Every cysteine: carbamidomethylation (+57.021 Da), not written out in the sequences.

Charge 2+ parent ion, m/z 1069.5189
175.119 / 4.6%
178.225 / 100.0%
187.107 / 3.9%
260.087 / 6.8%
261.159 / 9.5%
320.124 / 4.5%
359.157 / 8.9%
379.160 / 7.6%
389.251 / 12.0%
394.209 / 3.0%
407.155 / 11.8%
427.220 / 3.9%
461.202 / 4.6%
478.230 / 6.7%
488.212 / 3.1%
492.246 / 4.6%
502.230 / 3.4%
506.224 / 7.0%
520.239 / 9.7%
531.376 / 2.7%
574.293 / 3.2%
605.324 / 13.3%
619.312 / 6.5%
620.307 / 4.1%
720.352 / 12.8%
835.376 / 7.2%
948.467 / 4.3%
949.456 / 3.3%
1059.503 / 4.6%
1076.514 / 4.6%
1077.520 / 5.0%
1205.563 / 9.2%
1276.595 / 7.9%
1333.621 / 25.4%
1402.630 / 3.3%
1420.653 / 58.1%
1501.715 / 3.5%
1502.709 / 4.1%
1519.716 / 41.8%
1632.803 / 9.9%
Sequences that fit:
- VSGDFIVSGAEQLDDTDLTR | very high
PTMs: none
Chemical formula: C90H144N24O36
Theoretical neutral mass: 2137.0175 Da
Observed mass: 2137.023 Da
Residues whose order the peaks leave open: V1-S2, G3-D4, T16-D17, L18-T19
Matched peaks: 1420.653 is y13+; 1519.716 is y14+; 1333.621 is y12+; 605.324 is y5+; 720.352 is y6+; 389.251 is y3+; 407.155 is int SGDF; 1632.803 is y15+; 261.159 is int FI; 1205.563 is y10+; 359.157 is b4+; 1276.595 is y11+; 835.376 is y7+; 506.224 is b5+; 260.087 is int SGD; 478.230 is a5+; 619.312 is b6+; 1077.520 is y9+ isotope; 1059.503 is y9-NH3+; 1076.514 is y9+; 175.119 is y1+; 320.124 is int GDF; 948.467 is y8+; 1502.709 is y14-NH3+; 187.107 is b2+; 1501.715 is y14-H2O+; 1402.630 is y13-H2O+; 488.212 is b5-H2O+

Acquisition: The sample derives from Arabidopsis thaliana. The sample: strain: Col-0; method: IP-MS, 140 min gradient, Orbitrap. Proteolysis: trypsin. Fragmentation was carried out by HCD.